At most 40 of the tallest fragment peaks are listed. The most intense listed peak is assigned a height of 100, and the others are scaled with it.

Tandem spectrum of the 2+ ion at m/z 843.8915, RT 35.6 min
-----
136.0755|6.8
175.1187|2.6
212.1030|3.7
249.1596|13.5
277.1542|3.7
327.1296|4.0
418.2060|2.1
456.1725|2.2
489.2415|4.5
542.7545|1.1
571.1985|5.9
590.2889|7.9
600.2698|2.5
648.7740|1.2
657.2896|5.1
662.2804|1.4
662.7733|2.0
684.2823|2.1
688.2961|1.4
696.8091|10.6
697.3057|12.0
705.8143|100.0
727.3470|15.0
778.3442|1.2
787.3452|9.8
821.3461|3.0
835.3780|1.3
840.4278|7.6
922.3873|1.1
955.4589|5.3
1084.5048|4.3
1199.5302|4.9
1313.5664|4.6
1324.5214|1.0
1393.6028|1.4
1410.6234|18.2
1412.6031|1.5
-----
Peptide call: LYPNDEDIHTANER
ID confidence: almost certain
Lower-ranked matches: -
Mods: none
Mass error: +2.3 ppm
Order not shown by the fragments: N12-E13
Explained peaks: [(136.0755, "imm(Y)"), (175.1187, "y1"), (212.1030, "int(PN)"), (249.1596, "a2"), (277.1542, "b2"), (327.1296, "int(PND)"), (418.2060, "y3"), (456.1725, "int(PNDE)"), (489.2415, "y4"), (542.7545, "y9²⁺"), (571.1985, "int(PNDED)"), (590.2889, "y5"), (600.2698, "y10²⁺"), (648.7740, "y11-NH3²⁺"), (657.2896, "y11²⁺"), (684.2823, "int(PNDEDI)"), (696.8091, "y12-H2O²⁺"), (697.3057, "y12-NH3²⁺"), (705.8143, "y12²⁺"), (727.3470, "y6"), (778.3442, "y13-H2O²⁺"), (787.3452, "y13²⁺"), (835.3780, "p-NH3²⁺"), (840.4278, "y7"), (955.4589, "y8"), (1084.5048, "y9"), (1199.5302, "y10"), (1313.5664, "y11"), (1393.6028, "y12-NH3"), (1410.6234, "y12")]

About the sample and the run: The sample was taken from Rattus norvegicus. Conditions of this sample: strain: BXH6 recombinant inbred; material: liver; genotype: Tuft1 nonsense mutant. Digestion: trypsin. Measured on Orbitrap Exploris 480 (HCD).